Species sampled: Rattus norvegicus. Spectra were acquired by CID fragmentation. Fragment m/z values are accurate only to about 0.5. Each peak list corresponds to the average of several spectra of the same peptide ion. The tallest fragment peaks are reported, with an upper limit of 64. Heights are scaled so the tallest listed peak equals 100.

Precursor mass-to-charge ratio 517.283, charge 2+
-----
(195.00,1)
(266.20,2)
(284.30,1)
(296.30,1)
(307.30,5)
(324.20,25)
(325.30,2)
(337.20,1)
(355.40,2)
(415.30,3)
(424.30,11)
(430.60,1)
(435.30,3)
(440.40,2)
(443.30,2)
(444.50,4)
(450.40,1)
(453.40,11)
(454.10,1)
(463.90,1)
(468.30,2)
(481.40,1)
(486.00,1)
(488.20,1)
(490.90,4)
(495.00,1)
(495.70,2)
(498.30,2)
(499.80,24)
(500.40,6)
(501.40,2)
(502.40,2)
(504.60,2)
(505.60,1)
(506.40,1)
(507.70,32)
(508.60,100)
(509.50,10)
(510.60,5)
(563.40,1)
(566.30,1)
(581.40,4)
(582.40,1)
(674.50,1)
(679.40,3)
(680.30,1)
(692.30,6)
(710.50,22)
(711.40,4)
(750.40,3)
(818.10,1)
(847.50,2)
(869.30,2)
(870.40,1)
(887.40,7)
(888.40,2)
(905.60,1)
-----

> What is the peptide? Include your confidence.
WHELLAHK - secure

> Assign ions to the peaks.
- 324.20: b2+
- 415.30: y7-H2O++
- 424.30: y7++
- 435.30: b3-H2O+
- 453.40: b3+
- 508.60: parent-H2O++
- 581.40: y5+
- 582.40: y5+ isotope
- 679.40: b5+
- 680.30: b5+ isotope
- 692.30: y6-H2O+
- 710.50: y6+
- 711.40: y6+ isotope
- 750.40: b6+
- 887.40: b7+
- 888.40: b7+ isotope

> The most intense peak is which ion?
m/z 508.60 represents parent-H2O++, namely the whole peptide after loss of water.

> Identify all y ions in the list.
y5, y6 and y7.

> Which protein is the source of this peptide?
Acid ceramidase (Asah1, Q6P7S1), residues 61 to 68.

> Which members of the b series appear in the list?
b2, b3, b5, b6 and b7.